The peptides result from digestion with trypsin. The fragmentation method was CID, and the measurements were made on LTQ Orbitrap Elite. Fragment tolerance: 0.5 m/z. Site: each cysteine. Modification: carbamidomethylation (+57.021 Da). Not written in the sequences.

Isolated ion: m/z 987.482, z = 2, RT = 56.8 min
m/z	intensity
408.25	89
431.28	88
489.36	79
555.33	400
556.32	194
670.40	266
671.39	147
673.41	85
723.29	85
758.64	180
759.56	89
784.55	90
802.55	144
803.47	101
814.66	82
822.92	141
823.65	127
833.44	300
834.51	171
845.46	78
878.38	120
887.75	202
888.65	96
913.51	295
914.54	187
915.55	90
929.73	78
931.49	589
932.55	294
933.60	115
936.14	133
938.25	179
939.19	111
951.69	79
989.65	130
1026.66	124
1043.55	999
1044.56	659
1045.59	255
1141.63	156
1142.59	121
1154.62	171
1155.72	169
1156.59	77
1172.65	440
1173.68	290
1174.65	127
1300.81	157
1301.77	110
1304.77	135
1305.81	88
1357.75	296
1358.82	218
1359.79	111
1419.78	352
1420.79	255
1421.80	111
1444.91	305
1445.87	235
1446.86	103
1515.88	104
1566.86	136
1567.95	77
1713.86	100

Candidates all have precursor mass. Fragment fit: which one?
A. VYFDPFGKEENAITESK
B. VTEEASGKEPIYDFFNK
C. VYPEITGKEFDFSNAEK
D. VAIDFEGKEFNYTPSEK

Answer: B

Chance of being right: 0.99
Identified fragments:
y3	408.25
y4	555.33
y5	670.40
y6	833.44
y8	1043.55
y9	1172.65
y10	1300.81
y11	1357.75
y12	1444.91
y13	1515.88
y13 2+	758.64
y14 2+	822.92
y15 2+	887.75
y16 2+	938.25
b8	802.55
b9	931.49
b11	1141.63
b12	1304.77
b13	1419.78
b14	1566.86
b15	1713.86
y9-H2O	1154.62
b9-H2O	913.51
a4	431.28
y4 isotope	556.32
y5 isotope	671.39
y6 isotope	834.51
b9-H2O isotope	914.54
b9 isotope	932.55
y8 isotope	1044.56
b11 isotope	1142.59
y9 isotope	1173.68
y10 isotope	1301.77
b12 isotope	1305.81
y11 isotope	1358.82
b13 isotope	1420.79
y12 isotope	1445.87
b14 isotope	1567.95